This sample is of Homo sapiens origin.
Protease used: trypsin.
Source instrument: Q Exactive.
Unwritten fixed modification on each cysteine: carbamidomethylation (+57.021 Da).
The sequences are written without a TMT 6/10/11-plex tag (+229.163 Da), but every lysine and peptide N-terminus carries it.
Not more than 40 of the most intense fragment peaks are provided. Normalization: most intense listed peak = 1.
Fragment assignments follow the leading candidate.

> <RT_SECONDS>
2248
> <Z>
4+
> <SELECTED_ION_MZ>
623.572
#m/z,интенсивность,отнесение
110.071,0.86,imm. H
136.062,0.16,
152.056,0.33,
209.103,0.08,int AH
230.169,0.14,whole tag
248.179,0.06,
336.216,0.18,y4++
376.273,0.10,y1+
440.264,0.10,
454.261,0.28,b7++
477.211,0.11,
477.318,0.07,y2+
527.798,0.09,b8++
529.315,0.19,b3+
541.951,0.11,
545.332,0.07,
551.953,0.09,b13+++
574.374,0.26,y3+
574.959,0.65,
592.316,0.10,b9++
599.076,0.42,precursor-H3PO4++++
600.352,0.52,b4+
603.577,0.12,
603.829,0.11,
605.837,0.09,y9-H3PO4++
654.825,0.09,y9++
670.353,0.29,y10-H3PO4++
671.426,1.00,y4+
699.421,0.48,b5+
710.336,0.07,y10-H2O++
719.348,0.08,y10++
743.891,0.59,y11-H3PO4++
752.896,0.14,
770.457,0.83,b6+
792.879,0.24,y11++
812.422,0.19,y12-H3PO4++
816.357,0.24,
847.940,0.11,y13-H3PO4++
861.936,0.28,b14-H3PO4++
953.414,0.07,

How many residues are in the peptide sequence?
Residue count: 18.

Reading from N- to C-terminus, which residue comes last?
That is lysine (K).

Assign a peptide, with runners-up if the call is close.
1) VAEAVAHFEAQRDS[+79.9663]PPTK | almost certain, 99%

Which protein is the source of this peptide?
F-box only protein 46 (FBXO46, Q6PJ61), residues 227 to 244.

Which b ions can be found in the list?
b3, b4, b5, b6, b7, b8, b9 and b13.

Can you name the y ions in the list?
y1, y2, y3, y4, y9, y10 and y11.

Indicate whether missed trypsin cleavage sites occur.
Yes; the enzyme missed 1, after R12.